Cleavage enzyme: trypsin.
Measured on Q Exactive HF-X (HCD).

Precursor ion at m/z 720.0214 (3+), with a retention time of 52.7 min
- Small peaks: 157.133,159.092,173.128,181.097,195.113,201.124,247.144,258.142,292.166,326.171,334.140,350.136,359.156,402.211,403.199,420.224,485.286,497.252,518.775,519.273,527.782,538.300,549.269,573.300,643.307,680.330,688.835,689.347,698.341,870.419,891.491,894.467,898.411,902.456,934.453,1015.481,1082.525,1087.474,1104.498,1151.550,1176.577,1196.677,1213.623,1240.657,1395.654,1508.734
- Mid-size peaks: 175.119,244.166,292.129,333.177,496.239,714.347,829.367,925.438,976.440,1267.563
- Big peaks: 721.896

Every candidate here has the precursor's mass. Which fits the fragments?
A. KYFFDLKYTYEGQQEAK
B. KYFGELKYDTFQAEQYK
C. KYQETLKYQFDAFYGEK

C fits best. Matched b and y ions by option: 2 for A, 2 for B and 17 for C.

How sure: confident, 99%
Annotation: 258.142 (y2-H2O); 292.129 (internal YQ); 292.166 (b2); 333.177 (y3); 334.140 (internal FDA); 350.136 (internal YGE); 359.156 (internal QET); 402.211 (b3-H2O); 403.199 (b3-NH3); 420.224 (b3); 496.239 (y4); 518.775 (b8-H2O^2); 519.273 (b8-NH3^2); 527.782 (b8^2); 549.269 (b4); 643.307 (y5); 698.341 (y11^2); 714.347 (y6); 829.367 (y7); 891.491 (b7); 925.438 (y15-NH3^2); 976.440 (y8); 1015.481 (y16^2); 1087.474 (y9-NH3); 1104.498 (y9); 1267.563 (y10); 1395.654 (y11); 1508.734 (y12)